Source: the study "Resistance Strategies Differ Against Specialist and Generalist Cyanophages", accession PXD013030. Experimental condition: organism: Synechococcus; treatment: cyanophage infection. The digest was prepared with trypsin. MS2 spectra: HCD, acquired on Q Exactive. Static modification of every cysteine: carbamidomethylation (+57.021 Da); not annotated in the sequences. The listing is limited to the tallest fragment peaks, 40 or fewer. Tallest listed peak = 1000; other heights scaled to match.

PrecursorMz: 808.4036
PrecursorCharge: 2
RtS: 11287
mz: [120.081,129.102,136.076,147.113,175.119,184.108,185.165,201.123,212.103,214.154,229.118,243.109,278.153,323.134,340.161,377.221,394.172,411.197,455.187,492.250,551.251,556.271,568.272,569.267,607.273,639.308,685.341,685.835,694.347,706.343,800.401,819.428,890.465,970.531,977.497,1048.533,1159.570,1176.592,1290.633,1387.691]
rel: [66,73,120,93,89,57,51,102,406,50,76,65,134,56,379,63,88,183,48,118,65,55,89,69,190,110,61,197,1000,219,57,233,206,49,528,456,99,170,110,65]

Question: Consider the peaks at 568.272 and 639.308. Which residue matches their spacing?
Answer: The residue matching the gap of 71.036 is alanine (A), residue mass 71.037.

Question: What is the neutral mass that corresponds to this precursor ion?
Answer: Mass (neutral) 1614.793 Da, computed as (m/z − 1.00728) × 2.

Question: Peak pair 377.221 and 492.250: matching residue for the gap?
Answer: The spacing of 115.029 matches aspartate (D), whose residue mass is 115.027.

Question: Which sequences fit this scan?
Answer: LDPNQASALVDDVMK
Est. probability: 0.99
Competing matches: nothing close

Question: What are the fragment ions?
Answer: 694.347: y13++; 977.497: y9+; 1048.533: y10+; 212.103: internal PN; 340.161: internal PNQ; 819.428: y7+; 706.343: y6+; 890.465: y8+; 685.835: y13-NH3++; 607.273: y5+; 411.197: internal PNQA; 1176.592: y11+; 278.153: y2+; 492.250: y4+; 1290.633: y12+; 639.308: b6+; 201.123: a2+; 1159.570: y11-NH3+; 147.113: y1+; 568.272: b5+; 229.118: b2+; 129.102: y1-H2O+; 569.267: internal PNQASA; 243.109: internal NQ; 551.251: b5-NH3+; 1387.691: y13+; 377.221: y3+; 685.341: y13-H2O++; 184.108: internal PN-CO; 455.187: internal DPNQ

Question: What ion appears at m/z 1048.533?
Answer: Ion y10+ is the peak at m/z 1048.533: the last 10 residues (ASALVDDVMK), charge 1+.

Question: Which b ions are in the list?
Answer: b2, b5 and b6.

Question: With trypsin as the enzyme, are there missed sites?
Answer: No site was missed.

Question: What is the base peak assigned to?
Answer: m/z 694.347 is labelled y13++, which refers to the last 13 residues (PNQASALVDDVMK), charge 2+.